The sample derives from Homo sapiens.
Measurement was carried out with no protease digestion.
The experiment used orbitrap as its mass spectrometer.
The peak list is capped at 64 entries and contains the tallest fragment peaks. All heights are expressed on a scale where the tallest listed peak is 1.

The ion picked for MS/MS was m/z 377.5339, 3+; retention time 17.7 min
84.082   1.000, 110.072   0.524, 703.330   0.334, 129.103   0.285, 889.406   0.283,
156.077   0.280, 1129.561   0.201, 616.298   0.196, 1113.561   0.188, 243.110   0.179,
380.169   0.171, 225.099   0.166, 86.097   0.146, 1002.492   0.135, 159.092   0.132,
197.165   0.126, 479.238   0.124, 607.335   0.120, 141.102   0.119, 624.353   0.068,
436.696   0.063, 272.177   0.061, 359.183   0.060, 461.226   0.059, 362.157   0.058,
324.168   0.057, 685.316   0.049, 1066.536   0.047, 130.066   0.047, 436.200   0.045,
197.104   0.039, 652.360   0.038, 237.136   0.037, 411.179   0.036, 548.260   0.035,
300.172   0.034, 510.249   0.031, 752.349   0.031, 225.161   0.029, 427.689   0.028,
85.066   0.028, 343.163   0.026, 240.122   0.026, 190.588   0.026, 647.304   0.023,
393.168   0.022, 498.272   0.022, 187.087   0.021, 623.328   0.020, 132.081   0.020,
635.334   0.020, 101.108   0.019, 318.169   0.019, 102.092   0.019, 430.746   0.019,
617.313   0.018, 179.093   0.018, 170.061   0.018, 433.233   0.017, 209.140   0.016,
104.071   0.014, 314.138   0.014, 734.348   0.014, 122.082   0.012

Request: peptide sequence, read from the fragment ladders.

Since the precursor at m/z 377.5339 has charge 3+, its neutral mass is 1129.580 Da.

The y ions, taken from the C-terminus, build up from water plus a proton (19.018):
y1 156.077: +137.059 = H
y2 243.110: +87.033 = S
y3 380.169: +137.059 = H
y4 479.238: +99.069 = V
y5 616.298: +137.060 = H
y6 703.330: +87.032 = S
y7 889.406: +186.076 = W
y8 1002.492: +113.086 = L/I
Beyond the last y ion, up to the whole peptide (MH+): 128.10 = K

The matching peptide is KIWSHVHSH; 1129.578 Da is its calculated mass. The ladders do not distinguish L from I.

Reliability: very high, 99%
Annotation: imm. K-NH3 84.082, imm. H 110.072, y(6) 703.330, y(7) 889.406, y(1) 156.077, y(5) 616.298, y(2) 243.110, y(3) 380.169, y(2)-H2O 225.099, imm. L/I 86.097, y(8) 1002.492, imm. W 159.092, y(4) 479.238, int(IW-CO) 272.177, y(4)-H2O 461.226, y(3)-H2O 362.157, int(SHV) 324.168, y(6)-H2O 685.316, y(7)-H2O^2+ 436.200, b(5) 652.360, int(HV) 237.136, int(WSH) 411.179, int(IW) 300.172, int(WSHV) 510.249, b(2)-NH3 225.161, y(6)-H2O^2+ 343.163, y(4)^2+ 240.122, y(3)^2+ 190.588, int(WSH-H2O) 393.168, b(4)-NH3 498.272, b(5)-NH3 635.334, a(1) 101.108, b(5)-NH3^2+ 318.169, int(HV-CO) 209.140